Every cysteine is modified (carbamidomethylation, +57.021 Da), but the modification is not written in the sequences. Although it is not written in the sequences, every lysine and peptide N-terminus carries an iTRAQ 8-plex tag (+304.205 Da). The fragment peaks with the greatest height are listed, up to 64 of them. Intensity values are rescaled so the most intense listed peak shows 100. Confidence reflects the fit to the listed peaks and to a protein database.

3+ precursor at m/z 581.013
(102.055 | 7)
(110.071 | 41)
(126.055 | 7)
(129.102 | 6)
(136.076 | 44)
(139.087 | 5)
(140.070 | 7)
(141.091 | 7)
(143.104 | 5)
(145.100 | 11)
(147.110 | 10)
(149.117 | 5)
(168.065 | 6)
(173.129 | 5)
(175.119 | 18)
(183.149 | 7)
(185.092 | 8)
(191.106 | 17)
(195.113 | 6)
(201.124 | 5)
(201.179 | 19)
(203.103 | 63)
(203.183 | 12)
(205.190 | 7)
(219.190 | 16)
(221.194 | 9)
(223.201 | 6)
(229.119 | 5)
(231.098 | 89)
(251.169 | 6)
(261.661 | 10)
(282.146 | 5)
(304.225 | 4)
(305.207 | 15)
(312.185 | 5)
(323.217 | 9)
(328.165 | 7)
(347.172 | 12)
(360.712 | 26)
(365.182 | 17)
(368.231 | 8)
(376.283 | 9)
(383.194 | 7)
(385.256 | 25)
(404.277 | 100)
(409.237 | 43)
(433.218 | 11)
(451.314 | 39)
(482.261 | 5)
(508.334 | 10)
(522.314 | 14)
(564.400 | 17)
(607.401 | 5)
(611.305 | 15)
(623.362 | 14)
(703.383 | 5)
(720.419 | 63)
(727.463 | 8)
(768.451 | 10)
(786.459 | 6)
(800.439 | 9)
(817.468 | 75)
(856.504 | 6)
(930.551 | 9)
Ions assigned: 404.28 (b1), 136.08 (imm Y), 451.31 (y1), 564.40 (y2), 768.45 (b5-H2O), 376.28 (a1), 727.46 (y3), 102.06 (imm E), 786.46 (b5), 856.50 (y4), 482.26 (internal PPSTV)
First choice: VPPSTVEYLK
Confidence: confident
PTMs: only the fixed ones
Calculated monoisotopic mass: 1740.0283 Da
Backbone bonds with an ion: 6 of 9
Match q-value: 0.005
Source protein: Mth938 domain-containing protein (AAMDC, A0A452EVY7)
Precursor neutral mass: 1740.017 Da

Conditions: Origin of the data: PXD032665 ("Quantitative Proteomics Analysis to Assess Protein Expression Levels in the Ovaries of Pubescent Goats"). The sample comes from Capra hircus. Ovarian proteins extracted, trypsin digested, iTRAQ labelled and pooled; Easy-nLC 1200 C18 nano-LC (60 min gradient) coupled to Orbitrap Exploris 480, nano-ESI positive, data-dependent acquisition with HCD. Conditions of this sample: strain: Anhui white goat; material: ovary; itraq mix: prepubertal and pubertal ovaries. Enzyme: trypsin.